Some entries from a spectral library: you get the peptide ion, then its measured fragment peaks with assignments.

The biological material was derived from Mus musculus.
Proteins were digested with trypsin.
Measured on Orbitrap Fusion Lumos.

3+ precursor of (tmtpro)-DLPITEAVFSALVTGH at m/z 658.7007
Mz: 110.071, intensity: 59, label: imm(H)
Mz: 120.081, intensity: 106, label: imm(F)
Mz: 136.075, intensity: 73
Mz: 156.076, intensity: 223, label: y1
Mz: 197.128, intensity: 86
Mz: 203.102, intensity: 44, label: int. TE-CO
Mz: 213.087, intensity: 84, label: int. TE-H2O
Mz: 213.098, intensity: 161, label: y2
Mz: 229.154, intensity: 50
Mz: 230.170, intensity: 48
Mz: 231.097, intensity: 129, label: int. TE
Mz: 272.160, intensity: 44, label: int. SAL
Mz: 288.134, intensity: 52
Mz: 294.181, intensity: 161
Mz: 296.197, intensity: 71
Mz: 302.134, intensity: 53, label: int. TEA
Mz: 305.214, intensity: 63, label: intact tag
Mz: 314.145, intensity: 278, label: y3
Mz: 376.251, intensity: 81
Mz: 390.303, intensity: 63
Mz: 391.237, intensity: 46
Mz: 413.214, intensity: 130, label: y4
Mz: 418.298, intensity: 215
Mz: 420.241, intensity: 212, label: b1
Mz: 451.319, intensity: 109
Mz: 505.330, intensity: 71, label: a2
Mz: 507.291, intensity: 59
Mz: 526.298, intensity: 69, label: y5
Mz: 531.382, intensity: 237
Mz: 533.325, intensity: 1000, label: b2
Mz: 548.408, intensity: 77
Mz: 564.312, intensity: 514
Mz: 597.335, intensity: 69, label: y6
Mz: 618.413, intensity: 65
Mz: 629.373, intensity: 252
Mz: 630.377, intensity: 340, label: b3
Mz: 631.445, intensity: 68
Mz: 635.331, intensity: 57
Mz: 646.409, intensity: 84
Mz: 661.365, intensity: 314
Mz: 684.366, intensity: 107, label: y7
Mz: 715.465, intensity: 88, label: a4
Mz: 731.461, intensity: 96
Mz: 733.440, intensity: 42
Mz: 734.399, intensity: 44
Mz: 742.456, intensity: 63
Mz: 743.461, intensity: 555, label: b4
Mz: 746.452, intensity: 55
Mz: 747.456, intensity: 112
Mz: 774.449, intensity: 349
Mz: 775.451, intensity: 540
Mz: 813.493, intensity: 57
Mz: 826.498, intensity: 623, label: b5-H2O
Mz: 831.434, intensity: 144, label: y8
Mz: 844.511, intensity: 288, label: b5
Mz: 862.482, intensity: 266
Mz: 873.516, intensity: 97
Mz: 874.519, intensity: 240
Mz: 928.519, intensity: 68
Mz: 930.503, intensity: 42, label: y9
Mz: 955.541, intensity: 280, label: b6-H2O
Mz: 973.552, intensity: 165, label: b6
Mz: 977.483, intensity: 58
Mz: 1044.589, intensity: 225, label: b7
Estimated confidence: very high, 99%

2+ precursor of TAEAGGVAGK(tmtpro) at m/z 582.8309
Mz: 145.097, intensity: 131, label: a2
Mz: 146.045, intensity: 20
Mz: 155.081, intensity: 20, label: b2-H2O
Mz: 158.092, intensity: 22
Mz: 168.109, intensity: 70
Mz: 169.106, intensity: 23
Mz: 173.092, intensity: 173, label: b2
Mz: 175.119, intensity: 65
Mz: 183.076, intensity: 20
Mz: 183.149, intensity: 21
Mz: 188.123, intensity: 23
Mz: 197.103, intensity: 32
Mz: 201.087, intensity: 51
Mz: 212.103, intensity: 25
Mz: 218.137, intensity: 23
Mz: 220.131, intensity: 75
Mz: 230.170, intensity: 57
Mz: 236.147, intensity: 32
Mz: 238.141, intensity: 79
Mz: 249.090, intensity: 26
Mz: 257.161, intensity: 34
Mz: 269.124, intensity: 48
Mz: 272.126, intensity: 29, label: int. AEA
Mz: 281.178, intensity: 41
Mz: 284.125, intensity: 28, label: b3-H2O
Mz: 297.119, intensity: 35
Mz: 302.135, intensity: 83, label: b3
Mz: 305.214, intensity: 50, label: intact tag
Mz: 314.131, intensity: 21
Mz: 321.209, intensity: 1000
Mz: 324.134, intensity: 42
Mz: 342.145, intensity: 65
Mz: 368.193, intensity: 24
Mz: 380.156, intensity: 37
Mz: 386.236, intensity: 205
Mz: 387.233, intensity: 583
Mz: 388.247, intensity: 96
Mz: 388.288, intensity: 24
Mz: 416.231, intensity: 49
Mz: 434.257, intensity: 24
Mz: 451.320, intensity: 84, label: y1
Mz: 469.207, intensity: 46, label: b6-H2O
Mz: 490.278, intensity: 20
Mz: 508.341, intensity: 249, label: y2
Mz: 549.284, intensity: 39
Mz: 555.308, intensity: 26
Mz: 579.378, intensity: 351, label: y3
Mz: 677.339, intensity: 21
Mz: 736.471, intensity: 30
Mz: 745.379, intensity: 37
Mz: 757.371, intensity: 22
Mz: 773.390, intensity: 43
Mz: 774.392, intensity: 123
Mz: 792.489, intensity: 32, label: y6
Mz: 793.492, intensity: 53
Mz: 983.524, intensity: 26
Mz: 984.528, intensity: 73
Mz: 985.531, intensity: 100
Mz: 1008.648, intensity: 46
Mz: 1132.584, intensity: 24
Mz: 1197.652, intensity: 123
Mz: 1572.783, intensity: 54
Mz: 1586.796, intensity: 24
Mz: 1590.809, intensity: 133
Estimated confidence: very high, 99%

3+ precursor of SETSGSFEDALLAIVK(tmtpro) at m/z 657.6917
Mz: 120.081, intensity: 95, label: imm(F)
Mz: 136.076, intensity: 38
Mz: 154.050, intensity: 24
Mz: 157.133, intensity: 62, label: int. AL-CO
Mz: 171.076, intensity: 38
Mz: 175.119, intensity: 26
Mz: 183.149, intensity: 25
Mz: 185.128, intensity: 50, label: int. AL
Mz: 185.165, intensity: 32
Mz: 189.087, intensity: 113, label: a2
Mz: 211.144, intensity: 22
Mz: 217.082, intensity: 138, label: b2
Mz: 230.170, intensity: 84
Mz: 274.092, intensity: 32
Mz: 277.118, intensity: 23, label: int. FE
Mz: 287.124, intensity: 44
Mz: 298.213, intensity: 24, label: int. ALL
Mz: 300.119, intensity: 33, label: b3-H2O
Mz: 305.214, intensity: 74, label: intact tag
Mz: 318.130, intensity: 35, label: b3
Mz: 323.225, intensity: 23
Mz: 339.203, intensity: 36
Mz: 370.161, intensity: 26
Mz: 371.164, intensity: 33
Mz: 388.289, intensity: 56
Mz: 392.145, intensity: 30, label: int. FED
Mz: 427.182, intensity: 70
Mz: 428.186, intensity: 116
Mz: 451.320, intensity: 1000, label: y1
Mz: 461.304, intensity: 22
Mz: 532.205, intensity: 23
Mz: 548.374, intensity: 41
Mz: 550.388, intensity: 930, label: y2
Mz: 564.404, intensity: 83
Mz: 605.223, intensity: 31
Mz: 623.231, intensity: 23
Mz: 663.472, intensity: 278, label: y3
Mz: 676.257, intensity: 29
Mz: 677.488, intensity: 23
Mz: 678.270, intensity: 25, label: b7-H2O
Mz: 694.270, intensity: 38
Mz: 724.277, intensity: 26
Mz: 734.509, intensity: 216, label: y4
Mz: 777.304, intensity: 33
Mz: 796.318, intensity: 25
Mz: 825.326, intensity: 23, label: b8
Mz: 847.593, intensity: 61, label: y5
Mz: 891.390, intensity: 21
Mz: 904.333, intensity: 28
Mz: 909.402, intensity: 23
Mz: 923.345, intensity: 28
Mz: 940.352, intensity: 66, label: b9
Mz: 976.370, intensity: 37
Mz: 990.659, intensity: 31
Mz: 993.378, intensity: 64, label: b10-H2O
Mz: 994.381, intensity: 100
Mz: 1011.388, intensity: 150, label: b10
Mz: 1088.452, intensity: 38
Mz: 1103.739, intensity: 33
Mz: 1106.462, intensity: 117, label: b11-H2O
Mz: 1124.472, intensity: 92, label: b11
Mz: 1174.780, intensity: 34
Mz: 1245.817, intensity: 26
Mz: 1474.923, intensity: 29
Estimated confidence: very high, 99%

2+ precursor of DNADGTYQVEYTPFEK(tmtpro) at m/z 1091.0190
Mz: 136.075, intensity: 119, label: imm(Y)
Mz: 138.054, intensity: 37
Mz: 175.118, intensity: 127
Mz: 230.077, intensity: 72, label: b2
Mz: 230.170, intensity: 232
Mz: 292.129, intensity: 89
Mz: 305.214, intensity: 123, label: intact tag
Mz: 327.129, intensity: 46
Mz: 362.236, intensity: 38
Mz: 388.287, intensity: 85
Mz: 390.209, intensity: 41
Mz: 419.257, intensity: 68
Mz: 419.293, intensity: 78
Mz: 444.288, intensity: 63
Mz: 451.319, intensity: 310, label: y1
Mz: 461.315, intensity: 127
Mz: 504.345, intensity: 55
Mz: 521.161, intensity: 40
Mz: 532.340, intensity: 90
Mz: 539.172, intensity: 85
Mz: 556.199, intensity: 55, label: b6-H2O
Mz: 557.182, intensity: 46, label: b6-NH3
Mz: 574.209, intensity: 40, label: b6
Mz: 580.361, intensity: 121, label: y2
Mz: 588.309, intensity: 224
Mz: 656.368, intensity: 61
Mz: 659.347, intensity: 38
Mz: 673.394, intensity: 505
Mz: 695.404, intensity: 65
Mz: 702.235, intensity: 56
Mz: 716.367, intensity: 114
Mz: 719.260, intensity: 38, label: b7-H2O
Mz: 727.430, intensity: 55, label: y3
Mz: 752.425, intensity: 60
Mz: 809.445, intensity: 42
Mz: 824.482, intensity: 921, label: y4
Mz: 894.119, intensity: 37
Mz: 925.529, intensity: 269, label: y5
Mz: 963.465, intensity: 42
Mz: 980.493, intensity: 97
Mz: 1065.581, intensity: 186
Mz: 1067.502, intensity: 97
Mz: 1088.592, intensity: 153, label: y6
Mz: 1093.576, intensity: 130
Mz: 1194.623, intensity: 445
Mz: 1199.620, intensity: 60, label: y7-H2O
Mz: 1205.592, intensity: 60
Mz: 1217.633, intensity: 172, label: y7
Mz: 1222.617, intensity: 1000
Mz: 1316.701, intensity: 91, label: y8
Mz: 1319.672, intensity: 190
Mz: 1352.992, intensity: 36
Mz: 1372.006, intensity: 36
Mz: 1378.007, intensity: 40
Mz: 1386.675, intensity: 64
Mz: 1851.822, intensity: 41
Mz: 2006.934, intensity: 53
Mz: 2525.219, intensity: 41
Mz: 2679.333, intensity: 74
Mz: 2780.379, intensity: 68
Mz: 2964.408, intensity: 77
Mz: 2981.428, intensity: 476
Mz: 3040.499, intensity: 72
Mz: 3137.547, intensity: 149
Estimated confidence: very high, 99%